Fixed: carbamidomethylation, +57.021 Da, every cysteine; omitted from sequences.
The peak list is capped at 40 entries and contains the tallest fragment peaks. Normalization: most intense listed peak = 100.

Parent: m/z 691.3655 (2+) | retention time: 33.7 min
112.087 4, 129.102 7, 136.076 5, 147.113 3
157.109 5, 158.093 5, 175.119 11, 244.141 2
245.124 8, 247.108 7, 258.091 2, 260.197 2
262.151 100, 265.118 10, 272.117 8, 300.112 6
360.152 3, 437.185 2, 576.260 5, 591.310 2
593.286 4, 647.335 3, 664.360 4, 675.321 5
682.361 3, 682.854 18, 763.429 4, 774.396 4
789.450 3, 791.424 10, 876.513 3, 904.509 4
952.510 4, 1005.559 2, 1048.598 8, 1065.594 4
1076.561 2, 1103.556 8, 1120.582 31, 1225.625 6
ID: RCLYVVLTDSR
Assignment confidence: 99%
Could also be: none
Formula: C59H100N18O18S | Share of listed intensity explained: 82% | Backbone bonds with an ion: 9 of 10 | Precursor neutral mass: 1380.716 Da
Marked peaks:
- 112.087: immonium R-NH3
- 136.076: immonium Y
- 157.109: y1-H2O
- 158.093: y1-NH3
- 175.119: y1
- 244.141: y2-H2O
- 245.124: y2-NH3
- 262.151: y2
- 300.112: b2-NH3
- 360.152: y3-NH3
- 437.185: int(CLY)
- 576.260: b4-NH3
- 591.310: y5
- 593.286: b4
- 682.361: precursor-H2O²⁺
- 682.854: precursor-NH3²⁺
- 763.429: a6
- 774.396: b6-NH3
- 789.450: y7
- 791.424: b6
- 876.513: a7
- 904.509: b7
- 952.510: y8
- 1005.559: b8
- 1065.594: y9
- 1103.556: b9-NH3
- 1120.582: b9
- 1225.625: y10

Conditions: Tandem mass spectra were obtained by HCD. The sample consists of synthetic peptides.